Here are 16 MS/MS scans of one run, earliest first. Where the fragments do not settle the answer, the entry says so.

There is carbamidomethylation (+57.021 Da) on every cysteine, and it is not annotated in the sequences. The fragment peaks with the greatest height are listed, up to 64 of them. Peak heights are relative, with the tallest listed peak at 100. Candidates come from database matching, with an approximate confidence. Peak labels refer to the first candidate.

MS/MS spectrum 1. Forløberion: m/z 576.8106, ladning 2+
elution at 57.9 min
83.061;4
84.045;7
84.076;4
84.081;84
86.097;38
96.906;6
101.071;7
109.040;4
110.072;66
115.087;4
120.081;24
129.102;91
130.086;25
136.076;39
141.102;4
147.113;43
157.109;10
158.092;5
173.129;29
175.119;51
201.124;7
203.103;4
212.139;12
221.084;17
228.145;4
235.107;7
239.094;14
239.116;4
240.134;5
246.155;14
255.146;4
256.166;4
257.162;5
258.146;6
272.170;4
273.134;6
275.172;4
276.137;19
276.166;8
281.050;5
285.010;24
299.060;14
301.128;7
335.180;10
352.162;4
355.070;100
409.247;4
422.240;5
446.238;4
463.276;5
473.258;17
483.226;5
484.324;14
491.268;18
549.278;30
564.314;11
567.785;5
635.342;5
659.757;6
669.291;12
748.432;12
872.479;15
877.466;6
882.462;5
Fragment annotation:
* 84.045 = immonium E-H2O
* 84.081 = immonium K-NH3
* 86.097 = immonium L/I
* 101.071 = immonium Q
* 120.081 = immonium F
* 129.102 = y1-H2O
* 130.086 = y1-NH3
* 147.113 = y1
* 212.139 = b2-CH4SO
* 257.162 = y2-H2O
* 258.146 = y2-NH3
* 275.172 = y2
* 276.137 = b2
* 422.240 = y3
* 564.314 = y5
* 635.342 = y6
* 748.432 = y7
* 877.466 = y8
ID: M[Oxidation]KELAAAFQK (0.99)

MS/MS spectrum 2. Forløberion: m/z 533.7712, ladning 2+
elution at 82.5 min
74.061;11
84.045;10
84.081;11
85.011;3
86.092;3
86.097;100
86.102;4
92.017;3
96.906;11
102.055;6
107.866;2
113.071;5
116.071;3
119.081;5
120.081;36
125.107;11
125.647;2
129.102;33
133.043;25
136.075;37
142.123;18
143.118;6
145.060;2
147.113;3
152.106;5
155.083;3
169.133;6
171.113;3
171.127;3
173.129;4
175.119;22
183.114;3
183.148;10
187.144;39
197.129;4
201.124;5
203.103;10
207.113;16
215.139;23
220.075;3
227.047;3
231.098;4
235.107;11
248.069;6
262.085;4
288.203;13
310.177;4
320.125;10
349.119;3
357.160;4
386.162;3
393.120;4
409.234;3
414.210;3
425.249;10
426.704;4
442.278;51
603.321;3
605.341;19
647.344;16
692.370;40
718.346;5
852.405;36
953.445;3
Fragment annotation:
* 74.061 = immonium T
* 86.097 = immonium L/I
* 133.043 = immonium C(cam)
* 136.075 = immonium Y
* 143.118 = GI-CO internal
* 155.083 = PG internal
* 171.113 = GI internal
* 175.119 = y1
* 187.144 = a2
* 197.129 = b2-H2O
* 215.139 = b2
* 220.075 = CS-CO internal
* 248.069 = CS internal
* 262.085 = TC internal
* 288.203 = y2
* 349.119 = TCS internal
* 357.160 = b3-H2O
* 425.249 = y4-NH3
* 426.704 = y7^2
* 442.278 = y4
* 605.341 = y5
* 692.370 = y6
* 852.405 = y7
* 953.445 = y8
ID: LTCSYPGIR (0.99)

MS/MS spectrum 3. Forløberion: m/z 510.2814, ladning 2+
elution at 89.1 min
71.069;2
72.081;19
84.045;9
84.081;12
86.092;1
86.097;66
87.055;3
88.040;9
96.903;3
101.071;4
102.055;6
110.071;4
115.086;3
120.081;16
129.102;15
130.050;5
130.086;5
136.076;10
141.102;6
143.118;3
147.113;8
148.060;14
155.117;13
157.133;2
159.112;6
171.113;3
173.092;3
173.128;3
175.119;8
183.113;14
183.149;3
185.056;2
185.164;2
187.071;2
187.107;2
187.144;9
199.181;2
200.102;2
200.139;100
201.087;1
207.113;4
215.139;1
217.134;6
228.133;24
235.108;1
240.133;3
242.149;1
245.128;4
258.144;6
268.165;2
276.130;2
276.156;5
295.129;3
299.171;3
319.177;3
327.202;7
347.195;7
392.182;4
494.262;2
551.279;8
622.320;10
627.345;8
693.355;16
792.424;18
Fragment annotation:
* 72.081 = immonium V
* 84.045 = immonium E-H2O
* 84.081 = immonium K-NH3
* 86.097 = immonium L/I
* 87.055 = a1
* 102.055 = immonium E
* 120.081 = immonium F
* 129.102 = y1-H2O
* 130.086 = y1-NH3
* 143.118 = VA-CO internal
* 147.113 = y1
* 171.113 = VA internal
* 173.092 = AE-CO internal
* 200.102 = AAG internal
* 200.139 = a2
* 201.087 = AE internal
* 228.133 = b2
* 242.149 = VAA internal
* 258.144 = y2-H2O
* 276.156 = y2
* 299.171 = VAAG internal
* 327.202 = b3
* 347.195 = y3
* 494.262 = y4
* 551.279 = y5
* 622.320 = y6
* 693.355 = y7
* 792.424 = y8
ID: NIVAAGFAEK (0.99)

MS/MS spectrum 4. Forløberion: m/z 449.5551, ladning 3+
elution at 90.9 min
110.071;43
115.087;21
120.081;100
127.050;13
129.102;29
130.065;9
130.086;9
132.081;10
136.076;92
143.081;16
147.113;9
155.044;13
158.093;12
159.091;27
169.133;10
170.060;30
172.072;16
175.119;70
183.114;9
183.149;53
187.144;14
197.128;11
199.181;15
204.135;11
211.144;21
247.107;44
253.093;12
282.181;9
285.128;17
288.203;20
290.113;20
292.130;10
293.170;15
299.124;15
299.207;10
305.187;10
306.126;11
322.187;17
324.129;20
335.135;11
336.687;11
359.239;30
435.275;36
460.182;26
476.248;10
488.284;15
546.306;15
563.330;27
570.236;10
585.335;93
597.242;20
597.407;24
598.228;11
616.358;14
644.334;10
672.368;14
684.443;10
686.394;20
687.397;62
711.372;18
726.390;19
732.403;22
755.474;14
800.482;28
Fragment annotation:
* 158.093 = y1-NH3
* 175.119 = y1
* 288.203 = y2
ID: SDDRIEVDELR (0.60)
Probably mixed in: GNYQLFR, 2+, precursor 449.23. Ions: b2 172.072, y2 322.187, b3 335.135, y3 435.275, y4 563.330, y5 726.390

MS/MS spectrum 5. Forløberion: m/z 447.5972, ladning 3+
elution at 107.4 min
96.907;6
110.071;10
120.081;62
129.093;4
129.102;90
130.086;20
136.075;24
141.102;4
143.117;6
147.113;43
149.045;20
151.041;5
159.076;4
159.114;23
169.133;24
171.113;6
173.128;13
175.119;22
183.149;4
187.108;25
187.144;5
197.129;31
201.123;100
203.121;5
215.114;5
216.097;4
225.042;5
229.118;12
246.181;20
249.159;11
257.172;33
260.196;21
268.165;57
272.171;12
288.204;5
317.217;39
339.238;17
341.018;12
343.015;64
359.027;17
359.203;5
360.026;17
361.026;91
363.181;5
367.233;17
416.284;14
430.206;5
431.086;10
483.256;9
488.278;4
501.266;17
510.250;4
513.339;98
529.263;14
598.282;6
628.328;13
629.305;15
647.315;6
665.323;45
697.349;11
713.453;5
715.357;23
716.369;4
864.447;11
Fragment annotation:
* 129.102 = y1-H2O
* 130.086 = y1-NH3
* 147.113 = y1
* 159.114 = y3^2
* 187.108 = a2
* 246.181 = y2
* 257.172 = y5^2
* 268.165 = PVA internal
* 317.217 = y3
* 367.233 = PVAV internal
* 416.284 = y4
* 501.266 = a5
* 513.339 = y5
* 529.263 = b5
* 628.328 = b6
* 697.349 = b7-H2O
* 713.453 = y7
* 715.357 = b7
ID: DVKGEVSIPVAVK (0.99)

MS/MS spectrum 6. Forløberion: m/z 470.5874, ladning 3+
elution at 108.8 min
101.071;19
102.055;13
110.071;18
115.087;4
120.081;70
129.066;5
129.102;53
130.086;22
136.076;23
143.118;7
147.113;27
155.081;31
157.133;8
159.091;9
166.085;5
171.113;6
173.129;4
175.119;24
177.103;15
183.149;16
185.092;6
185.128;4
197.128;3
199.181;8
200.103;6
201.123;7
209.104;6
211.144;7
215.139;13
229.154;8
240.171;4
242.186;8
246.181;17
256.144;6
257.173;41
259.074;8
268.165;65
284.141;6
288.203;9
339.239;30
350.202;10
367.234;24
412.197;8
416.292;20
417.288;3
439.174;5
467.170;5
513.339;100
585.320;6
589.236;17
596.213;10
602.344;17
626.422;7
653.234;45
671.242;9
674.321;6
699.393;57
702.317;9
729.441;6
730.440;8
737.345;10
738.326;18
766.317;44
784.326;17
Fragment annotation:
* 102.055 = a1
* 110.071 = immonium H
* 129.102 = y1-H2O
* 130.086 = y1-NH3
* 147.113 = y1
* 229.154 = y2-NH3
* 246.181 = y2
* 257.173 = y5^2
* 259.074 = b2-H2O
* 268.165 = LPG internal
* 367.234 = PGLV internal
* 467.170 = b4-H2O
* 513.339 = y5
* 596.213 = b5-H2O
* 626.422 = y6
* 653.234 = b6-H2O
* 671.242 = b6
* 766.317 = b7-H2O
* 784.326 = b7
ID: EM[Oxidation]AHEGLLPGLVK (0.99)

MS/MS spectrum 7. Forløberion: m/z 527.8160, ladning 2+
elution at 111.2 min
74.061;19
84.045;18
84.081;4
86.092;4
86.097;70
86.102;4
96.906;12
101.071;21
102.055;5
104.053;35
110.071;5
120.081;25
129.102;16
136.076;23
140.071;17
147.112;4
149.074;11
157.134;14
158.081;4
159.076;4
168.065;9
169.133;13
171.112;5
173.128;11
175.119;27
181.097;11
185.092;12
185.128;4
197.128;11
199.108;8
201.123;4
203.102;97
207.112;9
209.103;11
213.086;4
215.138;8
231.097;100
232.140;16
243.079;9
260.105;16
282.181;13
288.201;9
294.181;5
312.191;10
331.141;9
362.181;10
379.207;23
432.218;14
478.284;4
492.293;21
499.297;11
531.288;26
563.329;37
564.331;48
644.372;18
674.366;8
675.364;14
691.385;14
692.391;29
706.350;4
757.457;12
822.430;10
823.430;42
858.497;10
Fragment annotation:
* 74.061 = immonium T
* 84.045 = immonium E-H2O
* 86.097 = immonium L/I
* 102.055 = immonium E
* 169.133 = a2
* 175.119 = y1
* 197.128 = b2
* 432.218 = y4
* 478.284 = y9^2
* 531.288 = y5
* 644.372 = y6
* 757.457 = y7
* 858.497 = y8
ID: VPTLLVAGER (0.99)

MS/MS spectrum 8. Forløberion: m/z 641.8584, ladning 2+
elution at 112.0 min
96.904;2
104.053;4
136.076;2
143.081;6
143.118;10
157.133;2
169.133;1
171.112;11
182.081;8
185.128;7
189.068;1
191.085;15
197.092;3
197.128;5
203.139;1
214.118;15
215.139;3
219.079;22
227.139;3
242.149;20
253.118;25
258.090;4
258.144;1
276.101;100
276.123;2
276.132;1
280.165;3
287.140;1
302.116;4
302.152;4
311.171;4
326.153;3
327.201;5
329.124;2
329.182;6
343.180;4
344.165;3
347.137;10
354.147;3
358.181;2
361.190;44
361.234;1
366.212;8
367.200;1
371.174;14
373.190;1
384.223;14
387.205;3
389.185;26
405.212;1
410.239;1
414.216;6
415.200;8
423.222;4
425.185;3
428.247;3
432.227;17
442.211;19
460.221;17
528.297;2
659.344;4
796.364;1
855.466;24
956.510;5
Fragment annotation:
* 197.092 = b2-NH3
* 214.118 = b2
* 327.201 = b3
* 410.239 = b4-H2O
* 428.247 = b4
* 659.344 = y6
* 855.466 = y8
* 956.510 = y9
ID: VNLTPVAINEGR (0.90)

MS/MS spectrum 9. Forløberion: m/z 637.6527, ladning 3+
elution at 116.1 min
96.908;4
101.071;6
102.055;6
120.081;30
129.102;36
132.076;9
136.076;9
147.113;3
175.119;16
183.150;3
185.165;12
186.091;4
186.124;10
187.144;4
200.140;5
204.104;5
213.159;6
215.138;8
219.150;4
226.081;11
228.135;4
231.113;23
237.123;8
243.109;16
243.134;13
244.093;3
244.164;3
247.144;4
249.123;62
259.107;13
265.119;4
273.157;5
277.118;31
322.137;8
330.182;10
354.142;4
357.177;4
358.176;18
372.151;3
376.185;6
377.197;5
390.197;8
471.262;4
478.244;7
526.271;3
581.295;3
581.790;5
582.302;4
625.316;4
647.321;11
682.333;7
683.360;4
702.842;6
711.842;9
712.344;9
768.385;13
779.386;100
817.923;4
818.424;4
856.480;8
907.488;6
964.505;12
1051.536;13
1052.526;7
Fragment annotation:
* 101.071 = immonium Q
* 102.055 = a1
* 120.081 = immonium F
* 175.119 = y1
* 185.165 = VL-CO internal
* 186.124 = GK internal
* 213.159 = VL internal
* 215.138 = LE-CO internal
* 219.150 = FV-CO internal
* 226.081 = EN-H2O internal
* 231.113 = y4-NH3^2
* 243.109 = NQ internal
* 243.134 = LE internal
* 244.093 = EN internal
* 247.144 = FV internal
* 249.123 = a2
* 259.107 = b2-H2O
* 273.157 = SGK internal
* 277.118 = b2
* 354.142 = ENQ-H2O internal
* 357.177 = LEN internal
* 358.176 = b3-H2O
* 372.151 = ENQ internal
* 376.185 = b3
* 377.197 = y3
* 390.197 = y7^2
* 471.262 = b4-H2O
* 478.244 = y4
* 526.271 = y10^2
* 581.295 = y11-H2O^2
* 581.790 = y11-NH3^2
* 625.316 = y5
* 647.321 = y12^2
* 682.333 = y6
* 702.842 = y13-H2O^2
* 711.842 = y13^2
* 712.344 = y13^2 iso1
* 768.385 = y14^2
* 779.386 = y7
* 817.923 = y15^2
* 818.424 = y15^2 iso1
* 907.488 = y8
* 964.505 = y9
* 1051.536 = y10
ID: EFVLENQSGKPGFTAMR (0.99)

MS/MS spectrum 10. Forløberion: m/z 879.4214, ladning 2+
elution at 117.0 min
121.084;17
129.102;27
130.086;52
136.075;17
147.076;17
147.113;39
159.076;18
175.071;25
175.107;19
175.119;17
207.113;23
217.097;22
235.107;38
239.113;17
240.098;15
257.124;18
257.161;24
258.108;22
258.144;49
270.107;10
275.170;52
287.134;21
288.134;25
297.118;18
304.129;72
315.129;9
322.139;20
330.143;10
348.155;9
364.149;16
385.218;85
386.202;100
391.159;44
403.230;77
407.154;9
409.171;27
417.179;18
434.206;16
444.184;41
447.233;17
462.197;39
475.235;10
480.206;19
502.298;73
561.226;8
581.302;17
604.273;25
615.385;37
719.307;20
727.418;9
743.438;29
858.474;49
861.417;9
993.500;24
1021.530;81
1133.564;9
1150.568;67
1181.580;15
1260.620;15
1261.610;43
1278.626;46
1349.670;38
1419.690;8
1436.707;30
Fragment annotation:
* 129.102 = y1-H2O
* 130.086 = y1-NH3
* 136.075 = immonium Y
* 147.076 = a2
* 147.113 = y1
* 159.076 = SA internal
* 175.071 = b2
* 207.113 = SF-CO internal
* 217.097 = SF-H2O internal
* 235.107 = SF internal
* 240.098 = QE-H2O internal
* 257.124 = QQ internal
* 257.161 = y2-H2O
* 258.108 = QE internal
* 258.144 = y2-NH3
* 275.170 = y2
* 287.134 = SAQ internal
* 304.129 = b3-H2O
* 322.139 = b3
* 385.218 = y3-H2O
* 386.202 = y3-NH3
* 391.159 = b4-H2O
* 403.230 = y3
* 407.154 = YDQ internal
* 409.171 = b4
* 434.206 = FSAQ internal
* 462.197 = b5-H2O
* 480.206 = b5
* 502.298 = y4
* 615.385 = y5
* 719.307 = b7-H2O
* 743.438 = y6
* 858.474 = y7
* 1021.530 = y8
* 1150.568 = y9
* 1260.620 = y10-H2O
* 1261.610 = y10-NH3
* 1278.626 = y10
* 1349.670 = y11
* 1419.690 = y12-NH3
* 1436.707 = y12
ID: SSFSAQEYDQLVQQK (0.99)

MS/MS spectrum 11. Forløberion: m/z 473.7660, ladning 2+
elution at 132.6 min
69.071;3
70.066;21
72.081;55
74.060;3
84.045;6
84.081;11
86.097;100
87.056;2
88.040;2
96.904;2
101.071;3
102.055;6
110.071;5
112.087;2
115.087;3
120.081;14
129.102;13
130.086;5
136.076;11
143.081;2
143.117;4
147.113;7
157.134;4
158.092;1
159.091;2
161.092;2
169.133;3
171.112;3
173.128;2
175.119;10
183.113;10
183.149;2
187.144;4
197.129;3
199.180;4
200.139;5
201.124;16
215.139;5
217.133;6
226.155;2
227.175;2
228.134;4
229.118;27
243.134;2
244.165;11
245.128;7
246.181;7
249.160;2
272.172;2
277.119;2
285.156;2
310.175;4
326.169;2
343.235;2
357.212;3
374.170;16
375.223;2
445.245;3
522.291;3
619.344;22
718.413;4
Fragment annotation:
* 70.066 = immonium P
* 72.081 = immonium V
* 84.045 = immonium E-H2O
* 84.081 = immonium K-NH3
* 86.097 = immonium L/I
* 88.040 = immonium D
* 102.055 = immonium E
* 120.081 = immonium F
* 129.102 = y1-H2O
* 130.086 = y1-NH3
* 147.113 = y1
* 169.133 = VP-CO internal
* 197.129 = VP internal
* 201.124 = a2
* 217.133 = PF-CO internal
* 229.118 = b2
* 245.128 = PF internal
* 246.181 = y2
* 277.119 = FE internal
* 310.175 = y5^2
* 357.212 = y3-H2O
* 374.170 = PFE internal
* 375.223 = y3
* 522.291 = y4
* 619.344 = y5
* 718.413 = y6
ID: LDVPFEVK (0.99)

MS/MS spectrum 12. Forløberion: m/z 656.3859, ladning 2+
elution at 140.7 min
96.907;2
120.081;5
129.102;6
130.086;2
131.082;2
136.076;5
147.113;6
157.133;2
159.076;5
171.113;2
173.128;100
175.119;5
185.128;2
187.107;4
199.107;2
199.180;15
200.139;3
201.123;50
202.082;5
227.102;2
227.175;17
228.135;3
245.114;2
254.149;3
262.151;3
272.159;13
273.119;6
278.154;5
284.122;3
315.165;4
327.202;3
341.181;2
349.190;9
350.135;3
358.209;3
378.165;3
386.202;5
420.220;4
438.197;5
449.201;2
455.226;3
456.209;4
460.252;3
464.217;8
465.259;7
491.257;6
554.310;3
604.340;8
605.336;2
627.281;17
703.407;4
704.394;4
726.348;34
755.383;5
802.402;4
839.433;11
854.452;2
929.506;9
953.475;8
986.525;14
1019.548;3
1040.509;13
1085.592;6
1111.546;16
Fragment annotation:
* 175.119 = y1
* 199.180 = a2
* 227.175 = b2
* 420.220 = y4
* 465.259 = y9^2
* 491.257 = y5
* 604.340 = y6
* 703.407 = y7
* 929.506 = y9
* 986.525 = y10
* 1085.592 = y11
ID: LLVGPEVLAGSTR (0.99)

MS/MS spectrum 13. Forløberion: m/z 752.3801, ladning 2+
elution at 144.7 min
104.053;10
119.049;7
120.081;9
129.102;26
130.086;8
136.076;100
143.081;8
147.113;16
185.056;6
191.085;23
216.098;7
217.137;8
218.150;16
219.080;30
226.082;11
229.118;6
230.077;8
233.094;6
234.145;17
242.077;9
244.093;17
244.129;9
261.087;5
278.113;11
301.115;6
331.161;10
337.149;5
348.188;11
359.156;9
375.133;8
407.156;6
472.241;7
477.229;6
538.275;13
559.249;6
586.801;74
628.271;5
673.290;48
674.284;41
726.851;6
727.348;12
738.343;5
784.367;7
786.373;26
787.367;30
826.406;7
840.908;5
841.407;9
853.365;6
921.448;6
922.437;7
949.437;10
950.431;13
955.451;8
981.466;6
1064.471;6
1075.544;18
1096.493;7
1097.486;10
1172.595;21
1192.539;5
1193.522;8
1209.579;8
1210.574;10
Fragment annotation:
* 104.053 = immonium M
* 120.081 = immonium F
* 129.102 = y1-H2O
* 130.086 = y1-NH3
* 147.113 = y1
* 191.085 = a2
* 218.150 = y2
* 219.080 = b2
* 538.275 = y10^2
* 586.801 = y11^2
* 628.271 = PPGNFD internal
* 1075.544 = y10
* 1172.595 = y11
ID: SMLPPGNFDVVEAK (0.90)

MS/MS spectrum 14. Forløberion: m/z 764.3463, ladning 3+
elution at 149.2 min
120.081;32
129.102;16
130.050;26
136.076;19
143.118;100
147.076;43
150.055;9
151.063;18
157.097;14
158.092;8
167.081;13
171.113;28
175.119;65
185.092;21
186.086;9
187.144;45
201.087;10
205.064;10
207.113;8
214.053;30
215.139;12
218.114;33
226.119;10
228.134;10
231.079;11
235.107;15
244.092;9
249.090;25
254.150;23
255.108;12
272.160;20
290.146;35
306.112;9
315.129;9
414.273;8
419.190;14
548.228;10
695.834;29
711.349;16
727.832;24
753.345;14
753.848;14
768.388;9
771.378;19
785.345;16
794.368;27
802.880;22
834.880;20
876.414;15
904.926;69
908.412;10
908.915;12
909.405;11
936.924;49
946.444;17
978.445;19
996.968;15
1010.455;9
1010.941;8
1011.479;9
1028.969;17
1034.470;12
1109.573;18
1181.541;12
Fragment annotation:
* 120.081 = immonium F
* 143.118 = a2
* 158.092 = y1-NH3
* 171.113 = b2
* 175.119 = y1
* 254.150 = b3-H2O
* 272.160 = b3
* 290.146 = y2
* 306.112 = TM[Oxidation]G internal
* 419.190 = GFVD internal
* 548.228 = y4
* 695.834 = y11-CH4SO^2
* 727.832 = y11^2
* 753.345 = y12-CH4SO^2
* 753.848 = y12-CH4SO^2 iso1
* 785.345 = y12^2
* 794.368 = y6
* 802.880 = y13-CH4SO^2
* 834.880 = y13^2
* 876.414 = y14-CH4SO^2
* 908.412 = y14^2
* 908.915 = y14^2 iso1
* 936.924 = b16^2
ID: GITM[Oxidation]GFVDLM[Oxidation]REDFVEEDR (0.98)

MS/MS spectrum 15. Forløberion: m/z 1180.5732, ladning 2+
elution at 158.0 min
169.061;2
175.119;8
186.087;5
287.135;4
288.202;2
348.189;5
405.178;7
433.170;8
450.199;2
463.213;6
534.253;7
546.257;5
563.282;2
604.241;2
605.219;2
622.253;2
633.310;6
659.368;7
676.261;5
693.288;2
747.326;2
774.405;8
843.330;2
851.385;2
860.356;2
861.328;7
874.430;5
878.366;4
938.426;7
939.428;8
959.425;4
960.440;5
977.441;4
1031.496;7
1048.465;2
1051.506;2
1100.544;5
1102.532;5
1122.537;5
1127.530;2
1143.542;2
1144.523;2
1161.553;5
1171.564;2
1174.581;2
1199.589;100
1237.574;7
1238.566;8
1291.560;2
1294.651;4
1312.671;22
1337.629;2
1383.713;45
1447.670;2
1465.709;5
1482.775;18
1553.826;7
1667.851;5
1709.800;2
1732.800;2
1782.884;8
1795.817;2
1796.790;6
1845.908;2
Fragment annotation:
* 169.061 = b2-NH3
* 175.119 = y1
* 186.087 = b2
* 288.202 = y2
* 659.368 = y5
* 676.261 = b7-NH3
* 693.288 = b7
* 774.405 = y6
* 860.356 = b9-H2O
* 861.328 = b9-NH3
* 878.366 = b9
* 959.425 = b10-H2O
* 977.441 = b10
* 1031.496 = y9
* 1048.465 = b11
* 1102.532 = y10
* 1143.542 = b12-H2O
* 1144.523 = b12-NH3
* 1161.553 = b12
* 1171.564 = prec-H2O^2
* 1199.589 = y11
* 1294.651 = y12-H2O
* 1312.671 = y12
* 1383.713 = y13
* 1482.775 = y14
* 1553.826 = y15
* 1667.851 = y16
* 1782.884 = y17
ID: GQATGYDNAVALPAAADDEEIIR (0.99)

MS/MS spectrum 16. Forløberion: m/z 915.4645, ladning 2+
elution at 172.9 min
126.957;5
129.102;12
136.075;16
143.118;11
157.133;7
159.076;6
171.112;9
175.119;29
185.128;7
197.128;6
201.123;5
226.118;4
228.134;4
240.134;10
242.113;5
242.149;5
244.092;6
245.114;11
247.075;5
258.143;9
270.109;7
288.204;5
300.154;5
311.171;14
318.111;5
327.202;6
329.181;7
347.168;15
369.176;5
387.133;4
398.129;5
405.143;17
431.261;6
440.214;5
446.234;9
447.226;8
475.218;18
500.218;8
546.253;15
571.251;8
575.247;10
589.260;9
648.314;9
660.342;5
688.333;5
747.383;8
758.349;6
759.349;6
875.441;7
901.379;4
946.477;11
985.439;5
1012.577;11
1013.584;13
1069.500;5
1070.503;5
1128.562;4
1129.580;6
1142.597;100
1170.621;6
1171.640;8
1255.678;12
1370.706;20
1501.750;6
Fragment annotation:
* 143.118 = a2
* 159.076 = SA internal
* 171.112 = b2
* 175.119 = y1
* 197.128 = PV internal
* 228.134 = QV internal
* 240.134 = b3-H2O
* 247.075 = MD internal
* 258.143 = b3
* 311.171 = b4-H2O
* 318.111 = AMD internal
* 329.181 = b4
* 347.168 = y3
* 405.143 = SAMD internal
* 446.234 = y4
* 575.247 = b6
* 648.314 = y6
* 660.342 = a7
* 688.333 = b7
* 747.383 = y7
* 875.441 = y8
* 946.477 = y9
* 1142.597 = y11
* 1255.678 = y12
* 1370.706 = y13
* 1501.750 = y14
ID: AVSAMDLPVAQVAMVGDR (0.99)

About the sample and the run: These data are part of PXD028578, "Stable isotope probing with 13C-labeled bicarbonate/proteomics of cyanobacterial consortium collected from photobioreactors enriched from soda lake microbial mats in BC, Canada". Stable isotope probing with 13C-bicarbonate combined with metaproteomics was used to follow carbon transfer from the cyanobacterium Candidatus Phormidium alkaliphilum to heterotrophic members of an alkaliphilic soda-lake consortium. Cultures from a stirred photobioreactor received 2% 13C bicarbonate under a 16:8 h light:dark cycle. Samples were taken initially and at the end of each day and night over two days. Sample details: organism: cyanobacterial consortium (Candidatus Phormidium alkaliphilum with heterotrophic bacteria); material: cell pellet; treatment: 13C-bicarbonate (2% 13C); setting: stirred photobioreactor, 16:8 h light:dark. Protease: trypsin. Measured on Q Exactive (HCD).